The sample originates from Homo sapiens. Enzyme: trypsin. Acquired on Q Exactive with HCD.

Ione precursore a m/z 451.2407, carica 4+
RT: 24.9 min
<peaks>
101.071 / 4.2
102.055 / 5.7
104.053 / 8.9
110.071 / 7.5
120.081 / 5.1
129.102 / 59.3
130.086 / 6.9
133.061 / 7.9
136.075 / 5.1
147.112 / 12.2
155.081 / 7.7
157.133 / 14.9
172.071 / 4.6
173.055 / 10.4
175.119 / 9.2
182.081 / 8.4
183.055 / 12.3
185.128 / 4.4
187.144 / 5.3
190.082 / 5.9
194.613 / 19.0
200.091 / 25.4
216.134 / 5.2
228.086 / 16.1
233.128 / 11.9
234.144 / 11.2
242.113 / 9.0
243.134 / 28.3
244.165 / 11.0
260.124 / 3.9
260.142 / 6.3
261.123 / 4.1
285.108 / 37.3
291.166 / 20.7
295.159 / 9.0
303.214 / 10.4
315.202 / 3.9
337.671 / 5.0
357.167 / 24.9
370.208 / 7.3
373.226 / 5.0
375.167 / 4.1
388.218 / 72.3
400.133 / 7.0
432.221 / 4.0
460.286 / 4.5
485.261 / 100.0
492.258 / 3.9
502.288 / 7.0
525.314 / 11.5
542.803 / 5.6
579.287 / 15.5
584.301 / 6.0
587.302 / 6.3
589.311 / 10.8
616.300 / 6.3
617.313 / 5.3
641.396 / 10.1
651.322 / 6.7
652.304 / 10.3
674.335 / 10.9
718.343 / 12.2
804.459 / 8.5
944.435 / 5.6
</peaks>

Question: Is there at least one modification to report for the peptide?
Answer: None to report.

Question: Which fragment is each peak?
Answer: immonium Q at 101.071 | immonium E at 102.055 | immonium M at 104.053 | y_1-H2O at 129.102 | y_1-NH3 at 130.086 | y_1 at 147.112 | y_4²⁺ at 194.613 | y_2-H2O at 216.134 | y_2 at 234.144 | internal PGS at 242.113 | b_2 at 260.142 | y_3 at 291.166 | y_4-H2O at 370.208 | b_3 at 373.226 | y_4 at 388.218 | y_10²⁺ at 542.803 | internal PEKQT at 584.301 | b_11²⁺ at 651.322 | b_6 at 718.343 | b_8 at 944.435

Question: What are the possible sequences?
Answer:
1) MKLTEDPEKQTLPGSK (0.99)

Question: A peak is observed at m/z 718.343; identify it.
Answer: The annotation at m/z 718.343 is b_6, which stands for the first 6 residues (MKLTED), charge 1+.

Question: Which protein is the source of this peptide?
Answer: Nicotinate phosphoribosyltransferase (NAPRT, Q6XQN6), residues 406 to 421.

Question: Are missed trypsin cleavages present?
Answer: Missed cleavage count: 2; located after K2 and K9.

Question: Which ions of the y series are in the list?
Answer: y1, y2, y3, y4 and y10.